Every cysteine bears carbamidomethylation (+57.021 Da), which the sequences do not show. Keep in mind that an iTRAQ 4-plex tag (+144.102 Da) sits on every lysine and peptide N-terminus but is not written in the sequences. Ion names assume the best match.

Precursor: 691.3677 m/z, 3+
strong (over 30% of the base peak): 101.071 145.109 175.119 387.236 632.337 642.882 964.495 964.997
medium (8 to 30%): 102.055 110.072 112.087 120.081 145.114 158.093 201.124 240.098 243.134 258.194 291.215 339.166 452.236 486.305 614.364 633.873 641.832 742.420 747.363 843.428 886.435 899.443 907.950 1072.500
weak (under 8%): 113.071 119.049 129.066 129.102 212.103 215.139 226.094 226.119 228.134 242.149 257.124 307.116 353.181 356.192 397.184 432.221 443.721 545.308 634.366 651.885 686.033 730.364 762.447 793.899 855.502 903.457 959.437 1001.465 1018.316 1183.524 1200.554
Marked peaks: 175.119 [y1]; 432.221 [y3]; 545.308 [y4]; 632.337 [y5]; 747.363 [y6]; 903.457 [y7]; 452.236 [y7^2]; 793.899 [y13^2]; 843.428 [y14^2]; 907.950 [y15^2]; 258.194 [b1]; 387.236 [b2]; 486.305 [b3]; 614.364 [b4]; 742.420 [b5]; 855.502 [b6]; 158.093 [y1-NH3]; 886.435 [y7-NH3]; 443.721 [y7-NH3^2]; 1001.465 [y8-NH3]; 1072.500 [y9-NH3]; 1200.554 [y10-NH3]; 899.443 [y15-NH3^2]; 201.124 [internal-SL]; 228.134 [internal-VQ]; 242.149 [internal-QL]; 257.124 [internal-QQ]; 356.192 [internal-VQQ]; 101.071 [Imm-Q]; 102.055 [Imm-E]; 112.087 [Imm-R-NH3]; 145.109 [cleaved tag]
Leading candidate: LEVQQLQADRDSLQER (prob. 99%)
PTMs: only the fixed ones | Molecular formula: C83[13C]3H146N27[15N]O31 | Theoretical neutral mass: 2071.0780 Da | Mass error: +1.6 ppm | Explained intensity: 59% | Bond coverage: 12 of 15 | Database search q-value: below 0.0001 | From protein: Nestin (Nes, Q6P5H2) | Taxon: Mus musculus | Residues the ladder does not order: Q7-D9, Q14-E15

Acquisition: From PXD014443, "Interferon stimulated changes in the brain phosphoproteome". Source organism: Mus musculus. Urea/thiourea lysis, reduction/alkylation, trypsin digestion, 4-plex iTRAQ labelling, phosphopeptide enrichment into single, multi and non-phosphorylated pools, offline HILIC fractionation (10 fractions), DDA on Q Exactive Plus. Sample details: material: primary astrocytes; extract: singly phosphorylated peptides; fraction: 2. The sample was digested using trypsin.